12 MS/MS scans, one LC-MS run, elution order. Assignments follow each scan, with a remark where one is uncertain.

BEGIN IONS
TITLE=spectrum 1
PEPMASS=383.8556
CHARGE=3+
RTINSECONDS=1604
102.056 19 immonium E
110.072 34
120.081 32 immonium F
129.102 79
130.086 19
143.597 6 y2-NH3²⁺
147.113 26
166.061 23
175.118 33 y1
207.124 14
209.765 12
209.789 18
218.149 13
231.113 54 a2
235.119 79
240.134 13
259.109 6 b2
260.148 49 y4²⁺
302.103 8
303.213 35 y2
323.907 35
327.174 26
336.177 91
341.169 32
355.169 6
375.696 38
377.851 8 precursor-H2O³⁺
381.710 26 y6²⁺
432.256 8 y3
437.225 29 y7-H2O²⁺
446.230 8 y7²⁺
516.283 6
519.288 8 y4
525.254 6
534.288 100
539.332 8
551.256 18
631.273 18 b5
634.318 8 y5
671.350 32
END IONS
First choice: (-17.03)-QFEKDSEKR
Confidence: 99%
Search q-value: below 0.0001
Taxon: Liquorilactobacillus hordei
Order not shown by the fragments: Q1-F2

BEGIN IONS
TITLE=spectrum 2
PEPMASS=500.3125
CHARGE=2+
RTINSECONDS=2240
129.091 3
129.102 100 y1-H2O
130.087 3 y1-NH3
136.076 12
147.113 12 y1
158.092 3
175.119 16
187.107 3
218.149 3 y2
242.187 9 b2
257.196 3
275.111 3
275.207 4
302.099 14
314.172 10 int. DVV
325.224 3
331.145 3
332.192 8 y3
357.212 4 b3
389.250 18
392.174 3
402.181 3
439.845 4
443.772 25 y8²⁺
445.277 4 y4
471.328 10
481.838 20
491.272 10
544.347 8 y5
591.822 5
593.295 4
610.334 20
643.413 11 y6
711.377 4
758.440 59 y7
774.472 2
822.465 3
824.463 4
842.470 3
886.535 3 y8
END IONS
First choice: IKDVVINAK
Confidence: 99%
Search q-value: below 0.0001
Taxon: Liquorilactobacillus hordei
Order not shown by the fragments: none

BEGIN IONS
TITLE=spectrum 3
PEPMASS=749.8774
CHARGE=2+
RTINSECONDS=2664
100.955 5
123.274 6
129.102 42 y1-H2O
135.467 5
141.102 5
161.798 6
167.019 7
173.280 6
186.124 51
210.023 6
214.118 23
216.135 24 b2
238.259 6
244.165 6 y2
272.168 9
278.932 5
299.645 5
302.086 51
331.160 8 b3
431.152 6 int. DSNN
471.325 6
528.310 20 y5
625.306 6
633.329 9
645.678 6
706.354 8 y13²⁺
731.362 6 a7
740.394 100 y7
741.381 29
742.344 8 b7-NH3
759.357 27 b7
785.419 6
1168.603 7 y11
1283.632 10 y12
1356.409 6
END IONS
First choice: SKDSNNIPDLNGPK
Confidence: 90%
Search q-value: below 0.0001
Taxon: Liquorilactobacillus hordei
Order not shown by the fragments: S4-I7, P8-D9, L10-G12, P13-K14

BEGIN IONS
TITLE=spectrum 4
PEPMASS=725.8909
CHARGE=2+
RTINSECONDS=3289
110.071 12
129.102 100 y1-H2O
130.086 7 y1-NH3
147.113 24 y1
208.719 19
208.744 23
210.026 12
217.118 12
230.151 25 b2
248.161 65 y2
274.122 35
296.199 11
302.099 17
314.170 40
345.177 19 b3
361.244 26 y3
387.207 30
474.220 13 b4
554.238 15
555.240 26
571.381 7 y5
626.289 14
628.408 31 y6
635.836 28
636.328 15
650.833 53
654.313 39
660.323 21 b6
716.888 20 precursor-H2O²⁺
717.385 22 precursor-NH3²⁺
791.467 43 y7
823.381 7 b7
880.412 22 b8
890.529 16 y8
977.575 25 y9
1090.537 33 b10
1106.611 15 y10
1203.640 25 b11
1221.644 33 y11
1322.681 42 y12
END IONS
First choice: KTDESVYGPIITK
Confidence: 99%
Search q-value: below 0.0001
Taxon: Liquorilactobacillus hordei
Order not shown by the fragments: P9-I10

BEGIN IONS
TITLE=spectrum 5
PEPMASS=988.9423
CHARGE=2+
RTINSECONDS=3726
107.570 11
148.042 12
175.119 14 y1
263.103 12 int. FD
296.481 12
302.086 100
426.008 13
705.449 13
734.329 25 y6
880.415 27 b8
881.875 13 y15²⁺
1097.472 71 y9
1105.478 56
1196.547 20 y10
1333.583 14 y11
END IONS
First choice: TLDEGQHVTFDVEESDR
Confidence: 90%
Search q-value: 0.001
Taxon: Liquorilactobacillus hordei
Order not shown by the fragments: T1-L2, D3-Q6, T9-D11, V12-D16

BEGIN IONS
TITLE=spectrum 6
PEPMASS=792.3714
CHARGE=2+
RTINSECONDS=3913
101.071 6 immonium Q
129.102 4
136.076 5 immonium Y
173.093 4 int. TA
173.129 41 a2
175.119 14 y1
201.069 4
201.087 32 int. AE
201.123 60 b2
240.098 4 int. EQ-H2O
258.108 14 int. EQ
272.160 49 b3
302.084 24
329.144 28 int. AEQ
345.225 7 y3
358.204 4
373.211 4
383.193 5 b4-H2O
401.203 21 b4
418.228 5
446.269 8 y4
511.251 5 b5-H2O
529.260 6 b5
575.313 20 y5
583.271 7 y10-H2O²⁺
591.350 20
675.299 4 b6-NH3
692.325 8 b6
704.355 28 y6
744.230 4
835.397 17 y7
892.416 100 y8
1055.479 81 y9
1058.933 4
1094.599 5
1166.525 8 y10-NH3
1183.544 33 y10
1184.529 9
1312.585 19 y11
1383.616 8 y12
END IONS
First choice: SLAEQYGMEETAVR
Confidence: 99%
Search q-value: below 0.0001
Taxon: Liquorilactobacillus hordei
Order not shown by the fragments: S1-L2, A12-V13

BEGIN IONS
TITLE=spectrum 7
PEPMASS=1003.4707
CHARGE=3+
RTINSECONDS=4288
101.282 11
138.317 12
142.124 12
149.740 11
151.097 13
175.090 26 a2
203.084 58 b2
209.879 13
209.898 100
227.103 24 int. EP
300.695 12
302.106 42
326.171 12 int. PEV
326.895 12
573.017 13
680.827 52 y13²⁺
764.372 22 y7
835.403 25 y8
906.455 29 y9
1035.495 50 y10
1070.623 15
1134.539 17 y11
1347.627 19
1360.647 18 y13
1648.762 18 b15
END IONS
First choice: AMLSDTATTVRNEEEPEVEAAAQTSTEK
Confidence: 60%
Alternatives: anything else [40%]

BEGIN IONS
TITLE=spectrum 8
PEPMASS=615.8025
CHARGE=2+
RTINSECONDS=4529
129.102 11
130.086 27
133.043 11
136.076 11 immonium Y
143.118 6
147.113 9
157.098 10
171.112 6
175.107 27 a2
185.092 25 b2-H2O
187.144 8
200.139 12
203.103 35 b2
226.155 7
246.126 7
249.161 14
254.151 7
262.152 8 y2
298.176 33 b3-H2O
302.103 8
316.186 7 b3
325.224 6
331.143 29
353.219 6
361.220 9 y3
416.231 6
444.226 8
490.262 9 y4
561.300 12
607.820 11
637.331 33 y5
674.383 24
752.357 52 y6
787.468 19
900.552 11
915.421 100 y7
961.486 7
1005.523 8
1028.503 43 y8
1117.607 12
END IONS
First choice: TTIYDFEVSR
Confidence: 99%
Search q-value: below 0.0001
Taxon: Liquorilactobacillus hordei
Order not shown by the fragments: S9-R10

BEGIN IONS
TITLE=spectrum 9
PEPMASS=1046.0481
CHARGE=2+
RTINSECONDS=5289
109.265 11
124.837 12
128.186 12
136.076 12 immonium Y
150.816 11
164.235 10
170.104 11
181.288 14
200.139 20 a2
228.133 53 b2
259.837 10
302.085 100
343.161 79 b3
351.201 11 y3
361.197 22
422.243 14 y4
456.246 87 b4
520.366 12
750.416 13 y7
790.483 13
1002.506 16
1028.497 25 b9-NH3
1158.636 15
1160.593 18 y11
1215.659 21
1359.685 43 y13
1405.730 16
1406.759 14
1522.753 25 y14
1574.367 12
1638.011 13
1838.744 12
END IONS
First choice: NIDLIYAQNPQATQVAGFK
Confidence: 99%
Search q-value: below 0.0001
Order not shown by the fragments: N1-I2, A7-Q8, N9-A12, T13-V15, G17-K19

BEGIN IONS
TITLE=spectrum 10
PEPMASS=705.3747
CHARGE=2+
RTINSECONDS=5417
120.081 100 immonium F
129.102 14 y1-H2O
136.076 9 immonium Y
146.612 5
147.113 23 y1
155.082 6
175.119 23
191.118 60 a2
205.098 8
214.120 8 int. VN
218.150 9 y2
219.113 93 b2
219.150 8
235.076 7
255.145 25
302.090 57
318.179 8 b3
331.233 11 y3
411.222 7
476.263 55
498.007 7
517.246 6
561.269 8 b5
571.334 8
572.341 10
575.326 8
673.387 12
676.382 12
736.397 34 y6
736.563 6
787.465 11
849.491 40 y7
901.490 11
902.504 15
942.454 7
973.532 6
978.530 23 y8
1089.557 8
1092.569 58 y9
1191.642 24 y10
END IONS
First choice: AFVNEIQNYIAK
Confidence: 99%
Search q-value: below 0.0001
Taxon: Liquorilactobacillus hordei
Order not shown by the fragments: A1-F2, Q7-Y9

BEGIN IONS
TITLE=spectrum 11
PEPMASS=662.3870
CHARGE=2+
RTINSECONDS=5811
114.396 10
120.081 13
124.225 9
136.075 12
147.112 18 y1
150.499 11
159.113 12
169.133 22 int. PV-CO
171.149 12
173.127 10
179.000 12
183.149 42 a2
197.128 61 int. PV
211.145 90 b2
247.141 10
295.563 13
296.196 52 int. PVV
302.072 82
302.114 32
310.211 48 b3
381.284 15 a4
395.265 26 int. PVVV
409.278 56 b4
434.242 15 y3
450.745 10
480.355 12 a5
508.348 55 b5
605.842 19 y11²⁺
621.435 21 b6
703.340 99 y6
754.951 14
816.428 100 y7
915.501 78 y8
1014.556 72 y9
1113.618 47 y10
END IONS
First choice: LPVVVLGPDTWK
Confidence: 99%
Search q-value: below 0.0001
Taxon: Liquorilactobacillus hordei
Order not shown by the fragments: G7-D9, T10-W11

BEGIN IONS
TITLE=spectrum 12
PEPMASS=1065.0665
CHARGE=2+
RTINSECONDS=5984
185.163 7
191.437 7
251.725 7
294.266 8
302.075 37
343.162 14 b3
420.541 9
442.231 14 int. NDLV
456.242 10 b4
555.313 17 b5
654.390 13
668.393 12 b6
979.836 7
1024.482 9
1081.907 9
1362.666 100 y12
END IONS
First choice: INDLVLVPSENSEQFIVGR
Confidence: 90%
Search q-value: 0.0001
Taxon: Liquorilactobacillus hordei
Order not shown by the fragments: I1-D3, P8-R19

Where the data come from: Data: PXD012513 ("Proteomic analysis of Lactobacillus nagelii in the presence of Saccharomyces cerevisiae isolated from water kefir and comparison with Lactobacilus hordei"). Label-free proteomics of water kefir lactic acid bacteria (Lactobacillus nagelii and Lactobacillus hordei) grown alone or in co-culture with Saccharomyces cerevisiae, to predict metabolic exchange between bacteria and yeast. Cultures were grown in water kefir medium for 10 h in triplicate; this dataset holds a single-culture L. hordei run. Conditions of this sample: organism: Liquorilactobacillus hordei; strain: TMW 1.1822; material: whole culture cells; treatment: none (single culture); time: 10 hour; medium: water kefir medium. Digestion was done with trypsin. Acquisition details: instrument Q Exactive HF, fragmentation HCD.